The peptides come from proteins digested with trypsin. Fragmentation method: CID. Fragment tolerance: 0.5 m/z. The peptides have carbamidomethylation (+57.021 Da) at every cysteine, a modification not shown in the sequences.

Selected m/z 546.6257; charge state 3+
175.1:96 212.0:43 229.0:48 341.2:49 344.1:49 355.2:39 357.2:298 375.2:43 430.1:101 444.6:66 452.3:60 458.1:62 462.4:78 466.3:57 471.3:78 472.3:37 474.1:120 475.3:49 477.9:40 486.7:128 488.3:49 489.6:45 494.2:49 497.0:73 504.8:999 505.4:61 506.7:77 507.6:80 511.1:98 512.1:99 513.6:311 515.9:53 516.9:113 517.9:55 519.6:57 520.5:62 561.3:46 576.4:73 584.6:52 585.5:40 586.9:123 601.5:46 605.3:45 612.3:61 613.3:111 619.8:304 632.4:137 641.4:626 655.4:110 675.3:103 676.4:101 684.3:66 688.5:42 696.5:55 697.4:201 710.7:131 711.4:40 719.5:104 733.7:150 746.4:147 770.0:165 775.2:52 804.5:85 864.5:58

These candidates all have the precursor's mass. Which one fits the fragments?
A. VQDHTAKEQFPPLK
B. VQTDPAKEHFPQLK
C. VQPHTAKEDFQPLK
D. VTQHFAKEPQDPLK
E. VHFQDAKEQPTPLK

Selected: D, VTQHFAKEPQDPLK. For the b and y ions, the match counts are 8 for A, 7 for B, 6 for C, 16 for D and 8 for E.

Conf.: 99%
Annotated peaks: 357.2 [y(3)] | 466.3 [b(4)] | 471.3 [b(8)++] | 477.9 [y(8)++] | 504.8 [y(9)-NH3++ or y(9)-H2O++] | 513.6 [y(9)++ or y(13)+++] | 586.9 [y(10)++] | 613.3 [b(5)] | 632.4 [b(11)-H2O++] | 641.4 [b(11)++] | 655.4 [y(11)++] | 684.3 [b(6)] | 697.4 [y(6)] | 719.5 [y(12)++] | 746.4 [b(13)++] | 770.0 [y(13)++]